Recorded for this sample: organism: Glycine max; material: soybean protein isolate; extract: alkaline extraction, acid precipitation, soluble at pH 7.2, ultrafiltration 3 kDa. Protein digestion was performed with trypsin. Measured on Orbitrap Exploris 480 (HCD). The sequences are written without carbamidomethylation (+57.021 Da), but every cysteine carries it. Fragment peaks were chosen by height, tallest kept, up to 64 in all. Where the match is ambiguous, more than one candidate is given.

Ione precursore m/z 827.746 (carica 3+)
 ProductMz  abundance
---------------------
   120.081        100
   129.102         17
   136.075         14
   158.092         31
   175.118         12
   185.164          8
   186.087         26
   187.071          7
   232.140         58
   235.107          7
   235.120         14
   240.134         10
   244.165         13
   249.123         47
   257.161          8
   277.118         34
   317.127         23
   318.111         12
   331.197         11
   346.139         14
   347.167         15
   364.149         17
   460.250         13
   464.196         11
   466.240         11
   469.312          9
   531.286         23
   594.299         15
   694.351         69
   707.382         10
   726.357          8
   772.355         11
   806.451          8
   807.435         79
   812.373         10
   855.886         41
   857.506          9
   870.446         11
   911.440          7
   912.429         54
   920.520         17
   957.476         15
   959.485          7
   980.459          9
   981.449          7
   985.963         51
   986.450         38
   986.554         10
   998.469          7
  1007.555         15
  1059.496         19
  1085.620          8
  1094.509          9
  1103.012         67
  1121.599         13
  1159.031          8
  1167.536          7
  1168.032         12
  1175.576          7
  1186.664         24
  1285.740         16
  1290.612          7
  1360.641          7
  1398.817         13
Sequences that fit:
* NAMFVPHYTLN[+0.9840]ANSIIYALN[+0.9840]GR 70%
* N[+0.9840]AMFVPHYTLNANSIIYALN[+0.9840]GR 15%
The doubt is over which residue is modified.
Source protein: Glycinin G2 (GY2, P04405)
Position in protein: 357-378
Assigned peaks, assuming the first: 175.118 is y1, 232.140 is y2, 347.167 is y3, 460.250 is y4, 531.286 is y5, 694.351 is y6, 807.435 is y7, 920.520 is y8, 1007.555 is y9, 1121.599 is y10, 186.087 is b2, 317.127 is b3, 464.196 is b4, 1360.641 is b12, 1175.576 is y21-NH3++, 772.355 is b14-H2O++, 158.092 is a2, 187.071 is int. N[+0.9840]A, 235.107 is int. YA, 235.120 is int. PH, 120.081 is Imm-F, 136.075 is Imm-Y